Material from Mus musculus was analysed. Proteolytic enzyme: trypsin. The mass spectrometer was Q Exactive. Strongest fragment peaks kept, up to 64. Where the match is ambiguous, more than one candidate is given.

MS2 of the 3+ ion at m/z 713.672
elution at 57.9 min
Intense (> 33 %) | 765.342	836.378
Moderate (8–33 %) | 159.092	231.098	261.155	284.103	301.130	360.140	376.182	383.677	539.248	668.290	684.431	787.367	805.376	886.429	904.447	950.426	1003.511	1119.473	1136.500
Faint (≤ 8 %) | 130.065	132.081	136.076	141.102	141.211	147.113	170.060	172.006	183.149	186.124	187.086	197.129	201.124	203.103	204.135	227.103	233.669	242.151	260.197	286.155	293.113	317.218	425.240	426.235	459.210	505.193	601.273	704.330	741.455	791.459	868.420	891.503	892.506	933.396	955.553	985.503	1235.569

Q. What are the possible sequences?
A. {"VSKEEMTVVWNAPEYDGGK": 0.99}

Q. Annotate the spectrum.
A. {"imm Y": 136.076, "y1": 147.113, "imm W": 159.092, "y2-18": 186.124, "int. TV": 201.124, "y2": 204.135, "int. PE": 227.103, "y3": 261.155, "int. VW": 286.155, "int. EY": 293.113, "int. WN": 301.130, "y4": 376.182, "b4-18": 426.235, "int. PEYD": 505.193, "y5": 539.248, "y6": 668.290, "b6": 704.330, "y7": 765.342, "b7-18": 787.367, "b7": 805.376, "y8": 836.378, "b8-18": 886.429, "b8": 904.447, "y9-17": 933.396, "y9": 950.426, "b9-18": 985.503, "b9": 1003.511, "y10-17": 1119.473, "y10": 1136.500, "y11": 1235.569}